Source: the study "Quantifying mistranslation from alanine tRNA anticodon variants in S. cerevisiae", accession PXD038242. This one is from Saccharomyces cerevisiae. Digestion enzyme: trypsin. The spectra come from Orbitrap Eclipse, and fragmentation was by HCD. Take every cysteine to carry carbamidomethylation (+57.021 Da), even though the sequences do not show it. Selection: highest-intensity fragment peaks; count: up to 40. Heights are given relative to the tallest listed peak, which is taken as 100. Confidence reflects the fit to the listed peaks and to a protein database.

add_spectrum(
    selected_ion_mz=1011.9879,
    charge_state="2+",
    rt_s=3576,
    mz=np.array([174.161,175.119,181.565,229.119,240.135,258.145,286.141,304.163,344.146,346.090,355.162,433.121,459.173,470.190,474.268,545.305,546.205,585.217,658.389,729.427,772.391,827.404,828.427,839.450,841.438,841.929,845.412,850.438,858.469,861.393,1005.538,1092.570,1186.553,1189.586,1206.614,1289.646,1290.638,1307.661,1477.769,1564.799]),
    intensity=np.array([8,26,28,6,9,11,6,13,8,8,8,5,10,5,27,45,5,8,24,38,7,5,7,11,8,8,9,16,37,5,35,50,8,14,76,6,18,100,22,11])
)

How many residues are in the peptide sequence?
Residues: 17.

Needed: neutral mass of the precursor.
The value is 2021.961 Da, the product of (m/z − 1.00728) and 2.

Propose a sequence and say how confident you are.
LDDDSK(+42.01)TNSFEALAK(+42.01)ER (prob. 90%)

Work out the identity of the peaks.
  175.119 y1
  229.119 b2
  240.135 int SK(+42.01)-H2O
  258.145 int SK(+42.01)
  304.163 y2
  344.146 b3
  346.090 int DDD
  433.121 int DDDS
  459.173 b4
  474.268 y3
  545.305 y4
  546.205 b5
  658.389 y5
  729.427 y6
  841.438 y7-NH3
  858.469 y7
  1005.538 y8
  1092.570 y9
  1189.586 y10-NH3
  1206.614 y10
  1289.646 y11-H2O
  1290.638 y11-NH3
  1307.661 y11
  1477.769 y12
  1564.799 y13

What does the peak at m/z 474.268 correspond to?
The peak at m/z 474.268 comes from y3, that is, the last 3 residues (KER), charge 1+.

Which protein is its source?
Peptidyl-prolyl cis-trans isomerase ESS1 (ESS1, P22696), residues 101 to 117.